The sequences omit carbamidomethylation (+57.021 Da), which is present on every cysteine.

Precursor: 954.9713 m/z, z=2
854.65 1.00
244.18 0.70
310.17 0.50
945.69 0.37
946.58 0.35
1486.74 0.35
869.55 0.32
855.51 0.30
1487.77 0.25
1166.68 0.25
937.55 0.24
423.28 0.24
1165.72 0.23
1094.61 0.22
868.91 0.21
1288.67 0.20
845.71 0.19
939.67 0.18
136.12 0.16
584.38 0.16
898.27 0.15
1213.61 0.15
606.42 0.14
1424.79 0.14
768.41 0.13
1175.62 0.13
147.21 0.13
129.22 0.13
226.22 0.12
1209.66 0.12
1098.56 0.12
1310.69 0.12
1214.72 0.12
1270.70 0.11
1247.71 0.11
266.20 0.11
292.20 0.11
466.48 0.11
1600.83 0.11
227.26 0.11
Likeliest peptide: ATHICLDCGFIYTLPK (confident)
Chemical formula: C86H133N21O24S2
Monoisotopic mass: 1907.9274 Da
Mass error: +0.4 ppm
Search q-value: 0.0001
Neutral mass: 1907.928 Da
Fragment matches:
129.22,y1-H2O+
136.12,imm(Y)
147.21,y1+
226.22,y2-H2O+
244.18,y2+
292.20,b3-H2O+
310.17,b3+
423.28,b4+
868.91,y14++
945.69,precursor-H2O++
1098.56,y9+
1175.62,b10+
1213.61,y10+
1214.72,y10+ isotope
1270.70,b11-H2O+
1288.67,b11+
1486.74,y12+
1487.77,y12+ isotope

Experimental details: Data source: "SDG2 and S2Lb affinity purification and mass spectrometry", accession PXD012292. This sample is of Arabidopsis thaliana origin. The enzyme used for digestion was trypsin. Analysis was carried out on Orbitrap Fusion. Fragment m/z values are accurate only to about 0.5.